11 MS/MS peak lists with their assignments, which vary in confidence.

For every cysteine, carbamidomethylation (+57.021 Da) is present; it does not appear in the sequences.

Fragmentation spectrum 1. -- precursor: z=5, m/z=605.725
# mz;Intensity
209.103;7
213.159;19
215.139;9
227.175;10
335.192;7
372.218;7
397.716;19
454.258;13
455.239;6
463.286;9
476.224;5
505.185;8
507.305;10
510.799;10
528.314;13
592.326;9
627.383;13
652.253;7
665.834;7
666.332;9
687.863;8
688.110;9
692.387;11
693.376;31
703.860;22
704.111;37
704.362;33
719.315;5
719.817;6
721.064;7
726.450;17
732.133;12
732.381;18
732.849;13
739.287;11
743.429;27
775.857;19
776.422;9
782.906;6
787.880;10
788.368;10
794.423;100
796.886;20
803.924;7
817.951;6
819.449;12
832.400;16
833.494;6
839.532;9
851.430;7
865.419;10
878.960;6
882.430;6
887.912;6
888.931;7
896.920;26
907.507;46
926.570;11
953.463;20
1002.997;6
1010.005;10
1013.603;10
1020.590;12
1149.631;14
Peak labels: b2 = 213.159; y3 = 335.192; y7²⁺ = 397.716; y8²⁺ = 454.258; y4 = 463.286; b8²⁺ = 476.224; int. GM(ox)HY = 505.185; y9²⁺ = 510.799; y5 = 592.326; y6 = 693.376; y19³⁺ = 721.064; y13-H2O²⁺ = 743.429; y7 = 794.423; y14²⁺ = 817.951; y8 = 907.507; b17²⁺ = 1002.997; y9 = 1020.590; y10 = 1149.631
Candidate: VIGM(ox)HYFSPVDKMQLLEIITTEKTSK
Confidence in the match: 80%
Could also be: VIGMHYFSPVDKM(ox)QLLEIITTEKTSK (confidence 5%)
The doubt is over which residue is modified.
Species: Homo sapiens | Precursor neutral mass: 3023.589 Da

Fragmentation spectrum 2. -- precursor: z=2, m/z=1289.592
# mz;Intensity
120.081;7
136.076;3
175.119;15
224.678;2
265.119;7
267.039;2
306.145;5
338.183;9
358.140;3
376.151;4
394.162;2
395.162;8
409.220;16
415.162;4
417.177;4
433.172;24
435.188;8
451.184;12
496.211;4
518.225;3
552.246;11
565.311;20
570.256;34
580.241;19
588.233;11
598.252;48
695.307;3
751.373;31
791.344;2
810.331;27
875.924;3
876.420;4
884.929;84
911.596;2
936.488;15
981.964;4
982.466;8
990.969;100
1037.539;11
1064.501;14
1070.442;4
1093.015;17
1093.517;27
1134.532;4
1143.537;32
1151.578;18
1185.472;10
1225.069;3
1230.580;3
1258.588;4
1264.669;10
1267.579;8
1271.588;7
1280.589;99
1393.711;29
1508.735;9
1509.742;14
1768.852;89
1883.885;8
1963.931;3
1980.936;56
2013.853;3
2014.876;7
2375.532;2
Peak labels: imm(F) = 120.081; imm(Y) = 136.076; y1 = 175.119; a2 = 265.119; int. TGF = 306.145; y2 = 338.183; b3-H2O = 376.151; b3 = 394.162; y3 = 409.220; int. GFPD = 417.177; b4-H2O = 433.172; b4 = 451.184; y5 = 565.311; a5 = 570.256; b5-H2O = 580.241; int. PDPYD = 588.233; b5 = 598.252; b6 = 695.307; y7 = 751.373; b7 = 810.331; y16-H2O²⁺ = 875.924; y16-NH3²⁺ = 876.420; y16²⁺ = 884.929; y9 = 936.488; y18-H2O²⁺ = 981.964; y18-NH3²⁺ = 982.466; y18²⁺ = 990.969; y10 = 1037.539; y19²⁺ = 1064.501; b9 = 1070.442; y20²⁺ = 1093.015; y20²⁺ isotope = 1093.517; y21²⁺ = 1143.537; y11 = 1151.578; b10 = 1185.472; y22²⁺ = 1225.069; y12 = 1264.669; precursor-H2O²⁺ = 1280.589; y13 = 1393.711; y14 = 1508.735; y14 isotope = 1509.742; y16 = 1768.852; y17 = 1883.885; y18 = 1980.936
Candidate: EYTGFPDPYDELNTGKGEGVAYR
Confidence in the match: 99%
Could also be: none
Formula: C115H164N28O40 | Species: Homo sapiens | Precursor neutral mass: 2577.169 Da | Residues the ladder does not order: P8-Y9, G15-K16, G17-E18, G19-V20

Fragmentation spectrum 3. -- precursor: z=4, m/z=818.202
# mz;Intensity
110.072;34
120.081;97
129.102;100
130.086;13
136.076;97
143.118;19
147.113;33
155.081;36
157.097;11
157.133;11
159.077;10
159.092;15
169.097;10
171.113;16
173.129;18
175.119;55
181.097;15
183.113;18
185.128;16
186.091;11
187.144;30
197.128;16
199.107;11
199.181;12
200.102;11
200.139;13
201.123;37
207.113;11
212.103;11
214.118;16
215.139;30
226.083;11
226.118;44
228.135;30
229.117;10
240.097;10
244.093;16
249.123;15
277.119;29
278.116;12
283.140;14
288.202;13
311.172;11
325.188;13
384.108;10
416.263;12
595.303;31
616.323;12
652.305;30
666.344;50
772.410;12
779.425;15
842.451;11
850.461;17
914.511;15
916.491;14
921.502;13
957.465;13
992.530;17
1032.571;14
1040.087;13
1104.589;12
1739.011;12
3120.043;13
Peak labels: y1-H2O = 129.102; y1-NH3 = 130.086; imm(Y) = 136.076; y1 = 147.113; b2 = 200.102; int. AAA = 214.118; int. DAG = 244.093; b3-H2O = 283.140; y5 = 595.303; y6 = 666.344; y7 = 779.425; y8 = 850.461; y9 = 921.502; y10 = 992.530; b20²⁺ = 1040.087
Candidate: QATKDAGTIAGLNVLRIINEPTAAAIAYGLDK isolated at M+1
Confidence in the match: 85%
Could also be: none
Formula: C144H242N40O46 | Species: Homo sapiens | Precursor neutral mass: 3268.779 Da (M+1 peak) | Residues the ladder does not order: Q1-A2, T3-E20, P21-T22, Y28-D31

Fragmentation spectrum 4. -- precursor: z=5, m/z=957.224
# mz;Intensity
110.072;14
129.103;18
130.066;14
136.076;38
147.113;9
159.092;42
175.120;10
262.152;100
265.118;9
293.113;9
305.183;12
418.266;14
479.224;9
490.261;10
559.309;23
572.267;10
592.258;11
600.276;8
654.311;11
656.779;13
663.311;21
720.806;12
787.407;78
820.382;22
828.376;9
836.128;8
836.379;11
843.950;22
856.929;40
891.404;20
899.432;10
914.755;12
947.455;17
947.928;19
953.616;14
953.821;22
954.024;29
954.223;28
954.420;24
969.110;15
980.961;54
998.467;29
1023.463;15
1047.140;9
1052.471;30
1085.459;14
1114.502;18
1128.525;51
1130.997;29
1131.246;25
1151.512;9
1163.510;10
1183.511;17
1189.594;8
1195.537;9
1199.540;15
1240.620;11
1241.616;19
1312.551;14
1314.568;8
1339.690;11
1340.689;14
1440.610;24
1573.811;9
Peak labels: imm(H) = 110.072; imm(Y) = 136.076; imm(W) = 159.092; y1 = 175.120; y2 = 262.152; a2 = 265.118; b2 = 293.113; y8²⁺ = 479.224; y4 = 490.261; b9²⁺ = 592.258; y10²⁺ = 600.276; b10²⁺ = 656.779; b5 = 663.311; b11²⁺ = 720.806; y7 = 820.382; y14²⁺ = 828.376; b7 = 891.404; y23³⁺ = 914.755; precursor-NH3⁵⁺ = 953.616; precursor-NH3⁵⁺ isotope = 953.821; precursor-NH3⁵⁺ 2nd isotope = 954.024; precursor-NH3⁵⁺ 3rd isotope = 954.223; y24³⁺ = 969.110; y17²⁺ = 998.467; y25³⁺ = 1023.463; y26³⁺ = 1052.471; y27³⁺ = 1114.502; y19²⁺ = 1128.525; b9 = 1183.511; y10 = 1199.540; b10 = 1312.551; y11 = 1314.568; b11 = 1440.610
Candidate: YEDRVPMYEEQWSYYDDKQPYPSRPPFDNQHSQDLDSR isolated at M+1
Confidence in the match: 85%
Could also be: none
Formula: C211H294N56O71S | Species: Homo sapiens | Precursor neutral mass: 4781.084 Da (M+1 peak) | Residues the ladder does not order: Y1-E2, D3-V5, P6-M7, Y8-E9, D16-Q19, P20-Y21, P22-R24, P25-F27, N29-Q30, S32-D34, L35-D36

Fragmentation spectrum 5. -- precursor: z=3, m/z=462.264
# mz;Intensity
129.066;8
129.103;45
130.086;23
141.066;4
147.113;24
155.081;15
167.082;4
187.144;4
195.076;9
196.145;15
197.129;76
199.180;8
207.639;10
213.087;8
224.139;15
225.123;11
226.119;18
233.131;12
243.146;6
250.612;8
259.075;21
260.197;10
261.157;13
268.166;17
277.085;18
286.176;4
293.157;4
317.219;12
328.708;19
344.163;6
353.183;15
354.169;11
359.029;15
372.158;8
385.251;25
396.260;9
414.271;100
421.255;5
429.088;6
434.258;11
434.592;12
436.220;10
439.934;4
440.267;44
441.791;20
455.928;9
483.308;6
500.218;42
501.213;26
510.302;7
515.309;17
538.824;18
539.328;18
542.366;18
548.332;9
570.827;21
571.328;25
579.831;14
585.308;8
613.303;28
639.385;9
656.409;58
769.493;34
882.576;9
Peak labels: y1-H2O = 129.103; y1-NH3 = 130.086; y1 = 147.113; y4²⁺ = 207.639; b2-H2O = 224.139; b2-NH3 = 225.123; y2 = 260.197; int. PGL = 268.166; y3 = 317.219; y6²⁺ = 328.708; b3-H2O = 353.183; b3-NH3 = 354.169; y7²⁺ = 385.251; y4-H2O = 396.260; y4 = 414.271; y8²⁺ = 441.791; y5 = 542.366; y6-NH3 = 639.385; y6 = 656.409; y7 = 769.493; y8 = 882.576
Candidate: QLEMILNKPGLK isolated at M+1
Confidence in the match: 80%
Could also be: Q(deam)LEMILNKPGLK (confidence 10%)
The extra dalton could be deamidation or an isotope peak.
Precursor neutral mass: 1383.770 Da (M+1 peak)

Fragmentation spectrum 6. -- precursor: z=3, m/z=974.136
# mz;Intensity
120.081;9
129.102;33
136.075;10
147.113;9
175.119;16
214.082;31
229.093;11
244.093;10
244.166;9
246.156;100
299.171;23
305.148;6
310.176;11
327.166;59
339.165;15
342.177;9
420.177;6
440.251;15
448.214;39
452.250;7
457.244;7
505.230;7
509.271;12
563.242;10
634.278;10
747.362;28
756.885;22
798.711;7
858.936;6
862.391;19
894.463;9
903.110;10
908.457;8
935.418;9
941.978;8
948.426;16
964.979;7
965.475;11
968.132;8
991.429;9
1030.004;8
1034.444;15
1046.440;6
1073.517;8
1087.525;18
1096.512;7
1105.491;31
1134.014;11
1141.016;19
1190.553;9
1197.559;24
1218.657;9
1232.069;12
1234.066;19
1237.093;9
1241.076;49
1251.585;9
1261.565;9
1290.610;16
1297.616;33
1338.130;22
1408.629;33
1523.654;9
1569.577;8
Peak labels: imm(F) = 120.081; y1 = 175.119; int. NE = 244.093; y2 = 246.156; y4 = 448.214; y5 = 563.242; y6 = 634.278; y7 = 747.362; b14²⁺ = 756.885; b16²⁺ = 858.936; y8 = 862.391; b17²⁺ = 908.457; y17²⁺ = 948.426; b18²⁺ = 965.475; precursor-H2O³⁺ = 968.132; y9 = 991.429; b19²⁺ = 1030.004; y19²⁺ = 1034.444; b20²⁺ = 1087.525; y21²⁺ = 1134.014; y22²⁺ = 1190.553; y23²⁺ = 1234.066; b23²⁺ = 1237.093; y12 = 1261.565; y24²⁺ = 1290.610; b25²⁺ = 1338.130; y13 = 1408.629; y14 = 1523.654
Candidate: (ac)-NALLSLAKGDRSEDFGVNEDLADSDAR
Confidence in the match: 99%
Could also be: none
Formula: C121H194N36O48 | Species: Homo sapiens | Precursor neutral mass: 2919.386 Da | Residues the ladder does not order: N1-L3, A7-K8, G9-D10, R11-E13, S24-D25

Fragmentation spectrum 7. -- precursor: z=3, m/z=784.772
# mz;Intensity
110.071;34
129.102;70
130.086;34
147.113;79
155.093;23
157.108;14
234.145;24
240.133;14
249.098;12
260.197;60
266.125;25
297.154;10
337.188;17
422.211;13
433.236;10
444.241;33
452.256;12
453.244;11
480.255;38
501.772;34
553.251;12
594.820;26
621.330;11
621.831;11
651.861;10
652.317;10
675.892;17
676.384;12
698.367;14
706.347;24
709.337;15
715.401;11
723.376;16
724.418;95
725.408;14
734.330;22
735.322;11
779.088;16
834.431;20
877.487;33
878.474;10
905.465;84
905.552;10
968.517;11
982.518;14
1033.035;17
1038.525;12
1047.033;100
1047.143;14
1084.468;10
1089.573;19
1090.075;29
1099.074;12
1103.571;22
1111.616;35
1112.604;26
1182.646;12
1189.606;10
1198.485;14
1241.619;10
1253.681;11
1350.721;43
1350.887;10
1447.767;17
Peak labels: y1-H2O = 129.102; y1-NH3 = 130.086; y1 = 147.113; int. PAA = 240.133; y2 = 260.197; int. APPA = 337.188; b8-H2O²⁺ = 444.241; b8²⁺ = 453.244; b4 = 480.255; b9²⁺ = 501.772; b12²⁺ = 621.330; b12²⁺ isotope = 621.831; y13²⁺ = 675.892; b6 = 706.347; y14-H2O²⁺ = 715.401; y14²⁺ = 724.418; precursor-NH3³⁺ = 779.088; y21-NH3²⁺ = 1090.075
Candidate: RPPEPEKAPPAAPTRPSALELK
Confidence in the match: 90%
Could also be: none
Formula: C105H174N30O31 | Species: Homo sapiens | Precursor neutral mass: 2351.294 Da | Residues the ladder does not order: R1-E4, P5-E6, K7-A8, P10-A12, P13-E20

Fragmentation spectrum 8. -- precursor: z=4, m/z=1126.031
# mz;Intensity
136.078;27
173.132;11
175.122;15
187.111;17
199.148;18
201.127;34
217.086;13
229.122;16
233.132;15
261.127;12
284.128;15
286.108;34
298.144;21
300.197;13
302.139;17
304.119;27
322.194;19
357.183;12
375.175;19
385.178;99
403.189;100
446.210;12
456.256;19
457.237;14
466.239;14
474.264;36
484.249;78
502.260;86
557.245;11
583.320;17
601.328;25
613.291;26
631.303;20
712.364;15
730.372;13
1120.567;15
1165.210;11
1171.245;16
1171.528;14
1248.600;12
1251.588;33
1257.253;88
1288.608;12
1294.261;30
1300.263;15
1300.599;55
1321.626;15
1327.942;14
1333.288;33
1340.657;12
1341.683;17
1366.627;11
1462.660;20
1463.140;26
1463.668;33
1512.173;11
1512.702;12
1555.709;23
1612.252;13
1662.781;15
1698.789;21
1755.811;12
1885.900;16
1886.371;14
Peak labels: imm(Y) = 136.078; y1 = 175.122; b2 = 187.111; b3-H2O = 284.128; int. SDT-H2O = 286.108; int. TVV = 300.197; b3 = 302.139; int. SDT = 304.119; int. IEN = 357.183; int. PYN = 375.175; b4-H2O = 385.178; b4 = 403.189; int. PYNA = 446.210; a5 = 474.264; b5-H2O = 484.249; b5 = 502.260; b6-H2O = 583.320; b6 = 601.328; b7-H2O = 712.364; b7 = 730.372; y30³⁺ = 1171.245; y24²⁺ = 1463.668; y32²⁺ = 1886.371
Candidate: VSDTVVEPYNATLSVHQLIENADETFCIDNEALYDICSR
Confidence in the match: 60%
Could also be: none
Precursor neutral mass: 4500.095 Da

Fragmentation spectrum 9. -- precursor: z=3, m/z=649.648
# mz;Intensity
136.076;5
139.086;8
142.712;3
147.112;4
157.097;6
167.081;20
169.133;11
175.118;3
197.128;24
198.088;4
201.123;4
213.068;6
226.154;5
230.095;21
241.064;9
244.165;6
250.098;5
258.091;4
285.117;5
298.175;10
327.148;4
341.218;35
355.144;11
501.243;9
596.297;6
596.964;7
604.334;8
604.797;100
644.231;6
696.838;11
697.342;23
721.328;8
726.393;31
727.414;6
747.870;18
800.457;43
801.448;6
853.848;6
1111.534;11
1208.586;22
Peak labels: y1 = 147.112; int. PV-CO = 169.133; int. PV = 197.128; int. VT = 201.123; y2-H2O = 226.154; a2 = 230.095; y2 = 244.165; b2 = 258.091; int. PVT = 298.175; a3 = 327.148; y3 = 341.218; b3 = 355.144; y4 = 501.243; y10²⁺ = 604.797; y12²⁺ = 696.838; b7-H2O = 721.328; y6 = 726.393; y9 = 1111.534; y10 = 1208.586
Candidate: CPPVTPSPPCQPKCPPK
Confidence in the match: 99%
Could also be: none
Formula: C84H135N23O24S3 | Precursor neutral mass: 1945.922 Da | Residues the ladder does not order: C1-P2, V4-T5, P6-S7, P9-Q11, P12-K13

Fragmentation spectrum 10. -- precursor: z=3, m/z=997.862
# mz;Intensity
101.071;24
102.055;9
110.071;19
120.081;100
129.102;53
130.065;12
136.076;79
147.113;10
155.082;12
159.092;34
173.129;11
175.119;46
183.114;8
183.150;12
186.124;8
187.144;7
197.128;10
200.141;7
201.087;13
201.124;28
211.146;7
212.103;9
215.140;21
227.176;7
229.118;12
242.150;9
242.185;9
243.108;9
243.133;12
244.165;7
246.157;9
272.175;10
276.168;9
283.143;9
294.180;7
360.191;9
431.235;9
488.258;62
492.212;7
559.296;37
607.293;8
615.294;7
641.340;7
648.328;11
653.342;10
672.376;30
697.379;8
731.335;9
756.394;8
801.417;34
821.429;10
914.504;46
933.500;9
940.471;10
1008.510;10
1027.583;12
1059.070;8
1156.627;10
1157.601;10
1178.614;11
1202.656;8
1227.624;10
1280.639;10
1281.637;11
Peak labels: imm(E) = 102.055; imm(Y) = 136.076; a2 = 173.129; y1 = 175.119; b2-H2O = 183.114; int. PV = 197.128; int. AE = 201.087; b2 = 201.124; int. IE-CO = 215.140; int. IL = 227.176; int. AAV = 242.150; int. AGN = 243.108; int. IE = 243.133; y2 = 246.157; int. PVY = 360.191; y4 = 431.235; y5 = 488.258; y6 = 559.296; y13-NH3²⁺ = 641.340; y7 = 672.376; y8 = 801.417; y9 = 914.504; y10 = 1027.583; y11 = 1156.627; b12-H2O = 1157.601
Candidate: ISVGAPVYM(ox)AAVIEYLAAEILELAGNAAR
Confidence in the match: 85%
Could also be: none
Formula: C135H219N33O41S | Species: Homo sapiens | Precursor neutral mass: 2990.564 Da | Residues the ladder does not order: I1-S2, V3-A18, N26-A27

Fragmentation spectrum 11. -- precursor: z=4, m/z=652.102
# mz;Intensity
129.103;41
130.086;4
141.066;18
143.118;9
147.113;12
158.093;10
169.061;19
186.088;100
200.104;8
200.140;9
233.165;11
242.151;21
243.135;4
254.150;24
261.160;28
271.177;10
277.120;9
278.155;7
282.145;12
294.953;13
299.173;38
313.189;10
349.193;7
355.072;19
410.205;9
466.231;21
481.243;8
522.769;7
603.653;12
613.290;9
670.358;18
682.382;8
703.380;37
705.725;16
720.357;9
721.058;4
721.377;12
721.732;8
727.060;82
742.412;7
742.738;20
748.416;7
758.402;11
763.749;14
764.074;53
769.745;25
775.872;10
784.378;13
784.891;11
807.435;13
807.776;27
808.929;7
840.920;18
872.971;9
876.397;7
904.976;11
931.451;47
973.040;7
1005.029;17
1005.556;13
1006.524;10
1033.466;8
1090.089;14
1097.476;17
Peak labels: y1-H2O = 129.103; y1-NH3 = 130.086; y1 = 147.113; a2 = 158.093; b2-NH3 = 169.061; b2 = 186.088; int. QA = 200.104; int. IQ = 242.151; a3 = 271.177; y2 = 278.155; b3-NH3 = 282.145; b3 = 299.173; int. IQA = 313.189; y3 = 349.193; b4-NH3 = 410.205; b5-NH3 = 481.243; y16³⁺ = 603.653; y11²⁺ = 613.290; y18³⁺ = 670.358; y19³⁺ = 703.380; y13²⁺ = 720.357; y20³⁺ = 727.060; y21³⁺ = 769.745; y14-NH3²⁺ = 775.872; y14²⁺ = 784.378; y22³⁺ = 807.435; y22³⁺ isotope = 807.776; y15-CH4SO²⁺ = 808.929; y15²⁺ = 840.920; y16-CH4SO²⁺ = 872.971; y16²⁺ = 904.976; y18-CH4SO²⁺ = 973.040; y18²⁺ = 1005.029; y20²⁺ = 1090.089; y10 = 1097.476
Candidate: ANIQAVSLKIQTLKSNNSM(ox)AQAMK
Confidence in the match: 98%
Could also be: none
Formula: C109H193N33O36S2 | Species: Homo sapiens | Precursor neutral mass: 2604.379 Da | Residues the ladder does not order: A1-N2, S7-L8, T12-L13, S15-Q21

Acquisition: Source organism: Homo sapiens. Digestion was done with trypsin. Tandem mass spectra were obtained by HCD.